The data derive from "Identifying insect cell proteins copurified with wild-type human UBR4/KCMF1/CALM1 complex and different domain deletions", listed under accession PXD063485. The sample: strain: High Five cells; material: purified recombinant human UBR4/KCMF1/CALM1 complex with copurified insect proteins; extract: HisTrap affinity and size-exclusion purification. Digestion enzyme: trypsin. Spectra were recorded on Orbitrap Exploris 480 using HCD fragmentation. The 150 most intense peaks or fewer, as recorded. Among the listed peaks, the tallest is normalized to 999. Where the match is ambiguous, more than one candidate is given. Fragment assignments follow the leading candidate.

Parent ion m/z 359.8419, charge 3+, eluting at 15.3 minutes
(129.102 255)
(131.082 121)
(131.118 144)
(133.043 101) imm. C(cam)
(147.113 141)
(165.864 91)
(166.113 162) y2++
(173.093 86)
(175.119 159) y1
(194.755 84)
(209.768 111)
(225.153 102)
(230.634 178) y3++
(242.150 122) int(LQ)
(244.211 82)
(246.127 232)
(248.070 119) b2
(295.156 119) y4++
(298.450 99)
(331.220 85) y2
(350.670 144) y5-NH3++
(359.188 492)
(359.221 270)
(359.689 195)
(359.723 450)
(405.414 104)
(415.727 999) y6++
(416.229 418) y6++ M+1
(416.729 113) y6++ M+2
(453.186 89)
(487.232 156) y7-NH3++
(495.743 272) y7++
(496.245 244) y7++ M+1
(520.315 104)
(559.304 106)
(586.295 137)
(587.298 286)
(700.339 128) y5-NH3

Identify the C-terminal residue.
Residue: arginine (R).

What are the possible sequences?
* SC(cam)LQEERR (confidence 99%)

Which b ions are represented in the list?
b2.

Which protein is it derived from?
Ankyrin repeat domain-containing protein 17 isoform X1 (LOC113496677, A0A7E5VUF2), residues 1668 to 1675.